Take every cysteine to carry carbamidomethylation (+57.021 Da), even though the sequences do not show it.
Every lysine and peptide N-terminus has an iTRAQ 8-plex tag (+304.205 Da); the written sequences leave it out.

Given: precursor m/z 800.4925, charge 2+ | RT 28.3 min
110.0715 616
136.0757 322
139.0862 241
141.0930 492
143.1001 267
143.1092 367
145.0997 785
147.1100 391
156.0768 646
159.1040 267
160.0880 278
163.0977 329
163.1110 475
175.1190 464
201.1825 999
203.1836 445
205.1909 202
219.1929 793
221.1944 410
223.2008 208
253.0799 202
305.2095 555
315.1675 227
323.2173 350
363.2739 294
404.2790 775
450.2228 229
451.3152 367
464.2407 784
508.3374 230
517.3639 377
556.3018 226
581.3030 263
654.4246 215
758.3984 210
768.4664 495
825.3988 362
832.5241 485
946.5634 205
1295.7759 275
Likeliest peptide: VLHNPNLGK (0.99)
Modified residues: only the fixed ones
Calculated monoisotopic mass: 1598.9718 Da
Error: -0.8 ppm
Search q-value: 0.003
Taxon: Penaeus vannamei
Measured neutral mass: 1598.970 Da
Order not fixed by the main ion series: P5-L7
Fragment ions:
| m/z | ion |
|---|---|
| 110.07 | imm H |
| 305.21 | tag ion |
| 404.28 | b1 |
| 451.32 | y1 |
| 508.34 | y2 |
| 517.36 | b2 |
| 654.42 | b3 |
| 768.47 | b4 |
| 832.52 | y5 |
| 946.56 | y6 |

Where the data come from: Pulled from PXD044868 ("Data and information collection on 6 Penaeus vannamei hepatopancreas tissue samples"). This sample is of Penaeus vannamei origin. Conditions of this sample: material: hepatopancreas; treatment: white spot syndrome virus infection; time: 12 h post infection. Protein cleavage by trypsin. Spectra were acquired on Q Exactive HF.